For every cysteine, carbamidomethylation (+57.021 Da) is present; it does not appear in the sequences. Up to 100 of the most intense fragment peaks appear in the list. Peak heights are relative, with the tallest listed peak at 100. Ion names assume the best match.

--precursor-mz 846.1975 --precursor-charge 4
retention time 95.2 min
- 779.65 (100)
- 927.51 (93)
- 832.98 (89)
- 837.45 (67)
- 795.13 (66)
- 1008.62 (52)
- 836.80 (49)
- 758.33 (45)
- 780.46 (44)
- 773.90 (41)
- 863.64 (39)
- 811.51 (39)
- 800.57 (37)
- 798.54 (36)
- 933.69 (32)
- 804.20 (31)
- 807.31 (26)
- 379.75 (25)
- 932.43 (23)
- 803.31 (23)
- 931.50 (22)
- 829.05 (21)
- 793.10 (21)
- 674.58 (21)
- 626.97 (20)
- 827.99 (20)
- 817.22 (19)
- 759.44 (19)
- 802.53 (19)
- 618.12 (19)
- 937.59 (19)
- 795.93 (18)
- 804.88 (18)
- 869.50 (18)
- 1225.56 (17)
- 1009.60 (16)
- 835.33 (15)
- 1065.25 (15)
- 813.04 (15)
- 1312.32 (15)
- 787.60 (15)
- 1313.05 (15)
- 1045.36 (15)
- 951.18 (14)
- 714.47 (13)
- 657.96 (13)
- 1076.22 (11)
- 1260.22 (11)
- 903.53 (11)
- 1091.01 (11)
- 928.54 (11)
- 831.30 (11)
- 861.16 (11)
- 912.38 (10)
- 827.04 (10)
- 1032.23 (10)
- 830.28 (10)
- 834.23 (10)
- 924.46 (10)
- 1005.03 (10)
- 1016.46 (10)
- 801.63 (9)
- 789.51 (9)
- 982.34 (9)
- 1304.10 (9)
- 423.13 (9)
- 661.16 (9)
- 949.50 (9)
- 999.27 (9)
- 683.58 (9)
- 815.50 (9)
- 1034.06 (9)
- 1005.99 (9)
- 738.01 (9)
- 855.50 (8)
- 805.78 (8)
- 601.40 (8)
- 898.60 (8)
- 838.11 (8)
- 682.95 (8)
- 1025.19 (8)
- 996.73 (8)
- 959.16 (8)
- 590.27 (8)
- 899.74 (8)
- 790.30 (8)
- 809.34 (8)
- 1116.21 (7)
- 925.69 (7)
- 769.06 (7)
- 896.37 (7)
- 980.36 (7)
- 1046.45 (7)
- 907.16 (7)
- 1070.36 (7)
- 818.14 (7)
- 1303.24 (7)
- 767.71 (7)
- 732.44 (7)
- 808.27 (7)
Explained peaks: 590.27 is y5; 758.33 is y7; 759.44 is y7 M+1; 798.54 is b14++; 836.80 is y15++; 912.38 is b16++; 932.43 is y9; 951.18 is y17++; 1008.62 is y18++; 1065.25 is y19++; 1091.01 is b19++
Suggested sequence: (+28.03)-IITH(+15.99)PNFNGNTLDNDIMLIK(+28.03)LSSPATLNSR [45%]; else (+28.03)-IITHPNFNGNTLDNDIM(+15.99)LIK(+28.03)LSSPATLNSR [30%]; else (+28.03)-IITHP(+15.99)NFNGNTLDNDIMLIK(+28.03)LSSPATLNSR [15%]
Protein match: Trypsin (P00761); Location: 78-107; Organism: Sus scrofa

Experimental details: Origin (species): Homo sapiens. Sample conditions: strain: HEK293; material: cells; genotype: stable BZW2 expression; extract: anti-FLAG immunoprecipitation. The proteins were cleaved with trypsin. Instrument = Orbitrap Fusion; fragmentation = CID. MS2 resolution: low (0.5 m/z tolerance).